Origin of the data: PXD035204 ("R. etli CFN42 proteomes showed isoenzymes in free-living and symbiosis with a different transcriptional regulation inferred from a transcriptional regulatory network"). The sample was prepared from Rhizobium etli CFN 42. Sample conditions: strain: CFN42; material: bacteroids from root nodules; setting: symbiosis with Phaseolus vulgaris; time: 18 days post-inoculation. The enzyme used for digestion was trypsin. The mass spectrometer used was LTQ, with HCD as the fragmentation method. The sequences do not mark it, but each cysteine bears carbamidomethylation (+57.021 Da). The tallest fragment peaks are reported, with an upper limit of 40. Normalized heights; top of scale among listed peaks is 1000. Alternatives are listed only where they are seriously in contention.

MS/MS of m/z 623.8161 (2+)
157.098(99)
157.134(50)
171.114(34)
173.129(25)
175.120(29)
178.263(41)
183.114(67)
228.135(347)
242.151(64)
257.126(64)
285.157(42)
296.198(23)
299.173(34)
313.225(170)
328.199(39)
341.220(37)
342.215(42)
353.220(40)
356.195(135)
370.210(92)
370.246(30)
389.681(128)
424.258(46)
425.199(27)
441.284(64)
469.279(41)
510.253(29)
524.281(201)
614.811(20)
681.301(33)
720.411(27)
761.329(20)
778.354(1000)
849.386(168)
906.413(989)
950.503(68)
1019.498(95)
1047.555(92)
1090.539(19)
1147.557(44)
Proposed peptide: VGAIGAPSCATSR (99%)
Modifications: only the fixed ones
Molecular formula: C50H87N17O18S
Calculated mass: 1245.6136 Da
Intensity explained: 76%
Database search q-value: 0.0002
Species: Rhizobium etli
Order not fixed by the main ion series: S8-S12
Assignments: 778.354 y(7); 906.413 y(9); 228.135 b(3); 313.225 a(4); 849.386 y(8); 389.681 y(7)^2; 157.098 b(2); 1019.498 y(10); 242.151 int(GAI); 441.284 a(6); 1147.557 y(12); 469.279 b(6); 341.220 b(4); 171.114 int(IG); 299.173 int(GAIG); 681.301 y(6); 175.120 y(1); 510.253 y(10)^2; 425.199 y(8)^2; 614.811 parent-H2O^2; 761.329 y(7)-NH3; 1090.539 y(11)